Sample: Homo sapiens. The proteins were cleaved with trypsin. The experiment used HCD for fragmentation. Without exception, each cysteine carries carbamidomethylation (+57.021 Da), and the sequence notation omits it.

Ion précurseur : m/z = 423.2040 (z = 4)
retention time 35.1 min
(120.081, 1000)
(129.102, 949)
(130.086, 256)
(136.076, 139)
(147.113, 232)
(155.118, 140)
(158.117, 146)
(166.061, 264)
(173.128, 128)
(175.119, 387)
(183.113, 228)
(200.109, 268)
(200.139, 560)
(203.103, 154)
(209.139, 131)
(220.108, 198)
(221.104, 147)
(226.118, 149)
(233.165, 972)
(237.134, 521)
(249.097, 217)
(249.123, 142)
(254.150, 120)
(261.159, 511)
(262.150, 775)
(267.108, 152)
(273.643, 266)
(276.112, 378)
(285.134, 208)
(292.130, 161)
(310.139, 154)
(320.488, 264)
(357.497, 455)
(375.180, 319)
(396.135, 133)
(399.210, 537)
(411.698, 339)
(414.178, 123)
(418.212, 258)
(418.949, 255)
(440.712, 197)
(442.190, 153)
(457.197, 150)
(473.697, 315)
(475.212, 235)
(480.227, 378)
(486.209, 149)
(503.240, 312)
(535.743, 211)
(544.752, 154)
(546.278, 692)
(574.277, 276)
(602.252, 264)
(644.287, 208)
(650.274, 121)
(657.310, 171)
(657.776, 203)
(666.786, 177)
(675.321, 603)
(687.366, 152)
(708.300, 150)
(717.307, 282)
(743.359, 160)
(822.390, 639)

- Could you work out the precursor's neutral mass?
  Using (m/z − 1.00728) × 4, the mass is 1688.787 Da.

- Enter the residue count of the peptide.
  It has 13 residues.

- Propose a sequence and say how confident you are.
  KKTEDEHFEFHSR
Est. probability: 99%
Runners-up: none close

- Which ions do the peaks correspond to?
  120.081 -> immonium F; 129.102 -> b(2)²⁺; 262.150 -> y(2); 546.278 -> y(4); 822.390 -> y(6); 675.321 -> y(5); 399.210 -> y(3); 175.119 -> y(1); 480.227 -> y(7)²⁺; 411.698 -> y(6)²⁺; 717.307 -> y(11)²⁺; 200.109 -> y(3)²⁺; 273.643 -> y(4)²⁺; 320.488 -> y(7)³⁺; 418.949 -> prec-NH3⁴⁺; 249.097 -> internal EH-H2O; 535.743 -> y(8)-H2O²⁺; 285.134 -> internal HF; 657.776 -> y(10)-H2O²⁺; 666.786 -> y(10)²⁺; 657.310 -> y(5)-H2O; 544.752 -> y(8)²⁺; 267.108 -> internal EH; 708.300 -> y(11)-H2O²⁺; 414.178 -> internal EHF

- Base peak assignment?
  The m/z 120.081 peak is immonium F, meaning the immonium ion of phenylalanine.

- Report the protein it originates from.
  Targeting protein for Xklp2 (TPX2, Q9ULW0), residues 448 to 460.

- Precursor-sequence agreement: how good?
  Referenced to the computed m/z of 423.2049, the error is -2.2 ppm.

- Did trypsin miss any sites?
  The chain stayed uncut after K1 and K2, which makes 2.